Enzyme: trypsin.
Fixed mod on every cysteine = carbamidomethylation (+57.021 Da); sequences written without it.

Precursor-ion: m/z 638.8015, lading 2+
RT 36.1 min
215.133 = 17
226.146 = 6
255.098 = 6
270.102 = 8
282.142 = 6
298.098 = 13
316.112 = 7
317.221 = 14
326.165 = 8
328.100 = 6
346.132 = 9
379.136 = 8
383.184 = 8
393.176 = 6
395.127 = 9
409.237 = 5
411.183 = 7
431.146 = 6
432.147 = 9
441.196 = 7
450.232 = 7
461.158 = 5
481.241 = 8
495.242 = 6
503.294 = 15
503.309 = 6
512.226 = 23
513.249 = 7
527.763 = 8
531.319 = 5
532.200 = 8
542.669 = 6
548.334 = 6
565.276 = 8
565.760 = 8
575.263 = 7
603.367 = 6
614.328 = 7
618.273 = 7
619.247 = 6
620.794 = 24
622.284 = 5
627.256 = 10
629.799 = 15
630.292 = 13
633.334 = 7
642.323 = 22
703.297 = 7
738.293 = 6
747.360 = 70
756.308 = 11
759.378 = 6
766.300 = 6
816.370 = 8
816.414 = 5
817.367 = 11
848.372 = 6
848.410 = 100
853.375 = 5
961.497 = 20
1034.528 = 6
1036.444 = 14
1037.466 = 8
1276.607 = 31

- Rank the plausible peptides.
  EGELTDEWVAK (secure, 99%)

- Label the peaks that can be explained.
  317.22,y(3)
503.29,y(4)
747.36,y(6)
848.41,y(7)
961.50,y(8)
316.11,b(3)
614.33,y(5)-H2O
565.28,y(10)-H2O++
298.10,b(3)-H2O
411.18,b(4)-H2O
512.23,b(5)-H2O
627.26,b(6)-H2O
756.31,b(7)-H2O
629.80,precursor-H2O++
630.29,precursor-NH3++
1276.61,precursor
532.20,internal-TDEW

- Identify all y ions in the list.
  y3, y4, y6, y7 and y8.

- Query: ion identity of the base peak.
  Ion y(7) is the peak at m/z 848.410: the last 7 residues (TDEWVAK), charge 1+.

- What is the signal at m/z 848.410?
  The signal at m/z 848.410 corresponds to y(7), namely the last 7 residues (TDEWVAK), charge 1+.